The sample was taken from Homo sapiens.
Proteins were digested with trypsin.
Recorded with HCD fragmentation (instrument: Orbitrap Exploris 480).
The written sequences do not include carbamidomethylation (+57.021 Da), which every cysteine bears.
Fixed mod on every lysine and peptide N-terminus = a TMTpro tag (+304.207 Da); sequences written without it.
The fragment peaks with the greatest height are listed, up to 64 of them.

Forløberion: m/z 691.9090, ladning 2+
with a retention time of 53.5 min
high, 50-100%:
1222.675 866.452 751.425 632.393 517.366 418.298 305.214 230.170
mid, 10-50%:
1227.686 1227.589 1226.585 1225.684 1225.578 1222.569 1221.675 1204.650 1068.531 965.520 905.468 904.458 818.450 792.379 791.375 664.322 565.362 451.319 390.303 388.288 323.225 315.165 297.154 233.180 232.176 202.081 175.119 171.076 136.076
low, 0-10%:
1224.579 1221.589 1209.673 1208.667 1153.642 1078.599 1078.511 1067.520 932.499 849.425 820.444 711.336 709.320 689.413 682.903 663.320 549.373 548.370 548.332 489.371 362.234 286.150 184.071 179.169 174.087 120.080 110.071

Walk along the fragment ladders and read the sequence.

The precursor appears at m/z 691.9090 with charge 2+; its neutral mass is 1381.803 Da.

y series from the C-terminal end, starting value H2O + H+ (19.018):
y1 451.319: +432.301 = K(+304.21)
y2 565.362: +114.043 = N
y? 751.425: +186.063 = a mass that would fit W, or A + D, or E + G
y? 866.452: +115.027 = D
y? 965.520: +99.068 = V
Delta (MH+ - last y): 417.29 = L/I with the terminal +304.21

b series, reading in from the N-terminus, initial value a proton (1.007):
b1 418.298: +417.291 = L/I with the terminal +304.21
b2 517.366: +99.068 = V
b3 632.393: +115.027 = D
b4 689.413: +57.020 = G
b5 818.450: +129.037 = E
b6 932.499: +114.049 = N
Step from the last b ion to MH+ less water: 432.30 = K(+304.21)

The matched peptide reads LVDGENK and has a calculated mass of 1381.806 Da. Note that the steps do not separate L from I.

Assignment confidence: very high, 99%
Matched peaks: whole tag = 305.214; a1 = 390.303; b1 = 418.298; y1 = 451.319; a2 = 489.371; b2 = 517.366; y2-NH3 = 548.332; y2 = 565.362; b3 = 632.393; parent-H2O^2 = 682.903; b4 = 689.413; y4 = 751.425; b5 = 818.450; y5-NH3 = 849.425; y5 = 866.452; b6 = 932.499; y6 = 965.520